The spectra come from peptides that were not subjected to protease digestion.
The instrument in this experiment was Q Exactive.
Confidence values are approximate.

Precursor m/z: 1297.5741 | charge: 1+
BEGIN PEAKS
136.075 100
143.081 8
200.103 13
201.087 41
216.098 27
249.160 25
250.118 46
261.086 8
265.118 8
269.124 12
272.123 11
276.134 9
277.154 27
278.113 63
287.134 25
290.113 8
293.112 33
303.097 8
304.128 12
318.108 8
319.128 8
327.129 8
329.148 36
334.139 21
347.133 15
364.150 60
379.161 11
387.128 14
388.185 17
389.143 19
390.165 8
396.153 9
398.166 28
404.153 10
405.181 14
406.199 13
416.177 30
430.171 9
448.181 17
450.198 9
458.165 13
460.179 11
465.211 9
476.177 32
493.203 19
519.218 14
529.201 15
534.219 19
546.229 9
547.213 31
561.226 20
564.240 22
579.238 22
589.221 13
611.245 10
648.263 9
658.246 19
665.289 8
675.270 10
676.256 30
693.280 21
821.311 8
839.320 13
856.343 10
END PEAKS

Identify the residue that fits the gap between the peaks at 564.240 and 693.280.
Gap: 129.040 | Match: glutamate (E) | Residue mass: 129.043

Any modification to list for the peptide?
No reportable modification.

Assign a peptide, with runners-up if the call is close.
NYSGAAEYLYF
Assignment confidence: 99%

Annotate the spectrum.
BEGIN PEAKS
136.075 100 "Y immonium"
143.081 8 "unassigned"
200.103 13 "internal GAA"
201.087 41 "unassigned"
216.098 27 "internal SGA"
249.160 25 "unassigned"
250.118 46 "a2"
261.086 8 "unassigned"
265.118 8 "unassigned"
269.124 12 "unassigned"
272.123 11 "internal AAE"
276.134 9 "unassigned"
277.154 27 "unassigned"
278.113 63 "b2"
287.134 25 "internal SGAA"
290.113 8 "unassigned"
293.112 33 "unassigned"
303.097 8 "unassigned"
304.128 12 "unassigned"
318.108 8 "unassigned"
319.128 8 "unassigned"
327.129 8 "unassigned"
329.148 36 "y2"
334.139 21 "unassigned"
347.133 15 "unassigned"
364.150 60 "internal AEY"
379.161 11 "internal YSGA"
387.128 14 "unassigned"
388.185 17 "unassigned"
389.143 19 "unassigned"
390.165 8 "unassigned"
396.153 9 "unassigned"
398.166 28 "unassigned"
404.153 10 "unassigned"
405.181 14 "unassigned"
406.199 13 "unassigned"
416.177 30 "unassigned"
430.171 9 "unassigned"
448.181 17 "unassigned"
450.198 9 "unassigned"
458.165 13 "unassigned"
460.179 11 "unassigned"
465.211 9 "a5"
476.177 32 "b5-NH3"
493.203 19 "b5"
519.218 14 "unassigned"
529.201 15 "unassigned"
534.219 19 "unassigned"
546.229 9 "b6-H2O"
547.213 31 "b6-NH3"
561.226 20 "unassigned"
564.240 22 "b6"
579.238 22 "unassigned"
589.221 13 "unassigned"
611.245 10 "unassigned"
648.263 9 "unassigned"
658.246 19 "unassigned"
665.289 8 "a7"
675.270 10 "b7-H2O"
676.256 30 "b7-NH3"
693.280 21 "b7"
821.311 8 "unassigned"
839.320 13 "b8-NH3"
856.343 10 "b8"
END PEAKS

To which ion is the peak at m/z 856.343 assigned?
Identity of m/z 856.343: b8 - the first 8 residues (NYSGAAEY), charge 1+.